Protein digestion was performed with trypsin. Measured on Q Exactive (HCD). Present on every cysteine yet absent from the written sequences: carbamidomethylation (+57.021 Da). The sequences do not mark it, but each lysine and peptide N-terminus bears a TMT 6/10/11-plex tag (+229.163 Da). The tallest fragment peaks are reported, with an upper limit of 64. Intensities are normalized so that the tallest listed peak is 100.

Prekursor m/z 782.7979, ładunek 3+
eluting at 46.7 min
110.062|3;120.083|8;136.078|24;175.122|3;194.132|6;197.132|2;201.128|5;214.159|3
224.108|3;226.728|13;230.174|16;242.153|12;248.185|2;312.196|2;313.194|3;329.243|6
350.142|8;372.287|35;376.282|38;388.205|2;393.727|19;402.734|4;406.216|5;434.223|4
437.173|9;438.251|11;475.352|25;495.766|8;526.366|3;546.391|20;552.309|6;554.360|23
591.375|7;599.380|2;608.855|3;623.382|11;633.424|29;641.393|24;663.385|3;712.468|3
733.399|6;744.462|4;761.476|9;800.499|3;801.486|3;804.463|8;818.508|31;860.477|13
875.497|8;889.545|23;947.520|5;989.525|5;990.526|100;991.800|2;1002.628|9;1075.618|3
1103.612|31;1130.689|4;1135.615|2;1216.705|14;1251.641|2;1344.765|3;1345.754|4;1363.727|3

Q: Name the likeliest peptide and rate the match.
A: GGPISYADIIQLAGQSAVK
Match confidence: 99%

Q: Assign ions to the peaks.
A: 136.078 = immonium Y | 201.128 = internal-IS | 214.159 = internal-IQ-28 | 230.174 = cleaved tag | 242.153 = internal-IQ | 313.194 = internal-QLA | 350.142 = internal-YAD | 376.282 = y1 | 437.173 = internal-SYAD | 475.352 = y2 | 526.366 = a4 | 546.391 = y3 | 554.360 = b4 | 623.382 = b5-18 | 633.424 = y4 | 641.393 = b5 | 744.462 = y5-17 | 800.499 = y6-18 | 801.486 = y6-17 | 804.463 = b6 | 818.508 = y6 | 875.497 = b7 | 889.545 = y7 | 990.526 = b8 | 1002.628 = y8 | 1075.618 = a9 | 1103.612 = b9 | 1130.689 = y9 | 1216.705 = b10 | 1344.765 = b11 | 1345.754 = b11 13C

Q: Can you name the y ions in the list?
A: y1, y2, y3, y4, y6, y7, y8 and y9.

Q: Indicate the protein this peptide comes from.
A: Thylakoid lumenal 29 kDa protein, chloroplastic (TL29, P82281), residues 174 to 192; the same sequence is also encoded elsewhere (other genes: 2).